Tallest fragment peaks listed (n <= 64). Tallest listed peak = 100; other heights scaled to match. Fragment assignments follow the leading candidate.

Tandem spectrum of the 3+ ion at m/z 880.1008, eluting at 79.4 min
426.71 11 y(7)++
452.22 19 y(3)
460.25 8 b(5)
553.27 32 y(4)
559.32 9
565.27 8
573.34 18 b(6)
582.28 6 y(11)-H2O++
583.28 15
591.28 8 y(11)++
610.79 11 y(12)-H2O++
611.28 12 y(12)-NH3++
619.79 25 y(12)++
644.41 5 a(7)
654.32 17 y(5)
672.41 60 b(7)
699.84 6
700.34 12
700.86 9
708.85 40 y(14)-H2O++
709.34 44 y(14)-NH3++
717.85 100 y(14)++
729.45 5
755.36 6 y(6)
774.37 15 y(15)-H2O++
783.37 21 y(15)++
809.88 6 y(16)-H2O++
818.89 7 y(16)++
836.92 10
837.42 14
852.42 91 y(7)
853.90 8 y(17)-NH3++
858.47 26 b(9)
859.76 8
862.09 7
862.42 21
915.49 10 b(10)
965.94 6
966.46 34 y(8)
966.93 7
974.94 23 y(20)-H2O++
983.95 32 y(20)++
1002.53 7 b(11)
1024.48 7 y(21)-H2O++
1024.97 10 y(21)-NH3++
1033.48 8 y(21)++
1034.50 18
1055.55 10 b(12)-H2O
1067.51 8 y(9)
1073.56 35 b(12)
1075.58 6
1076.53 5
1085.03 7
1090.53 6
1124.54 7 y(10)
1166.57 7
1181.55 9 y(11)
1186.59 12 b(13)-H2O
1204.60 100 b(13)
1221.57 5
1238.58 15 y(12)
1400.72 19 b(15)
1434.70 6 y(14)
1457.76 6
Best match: IGAFALVGEGSAMPVGGGTNPTTTYNR - 99%
Precursor error: -1.9 ppm | Explained intensity: 83% | Residues whose order the peaks leave open: I1-A5, G8-E9, P14-V15, Y25-R27

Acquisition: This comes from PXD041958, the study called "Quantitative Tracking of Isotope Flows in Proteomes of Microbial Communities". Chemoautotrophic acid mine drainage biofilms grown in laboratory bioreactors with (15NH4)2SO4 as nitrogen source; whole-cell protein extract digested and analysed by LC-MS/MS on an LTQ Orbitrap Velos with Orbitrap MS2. Enzyme used for proteolysis: trypsin. Tandem mass spectra were obtained on LTQ Orbitrap Velos by means of CID fragmentation.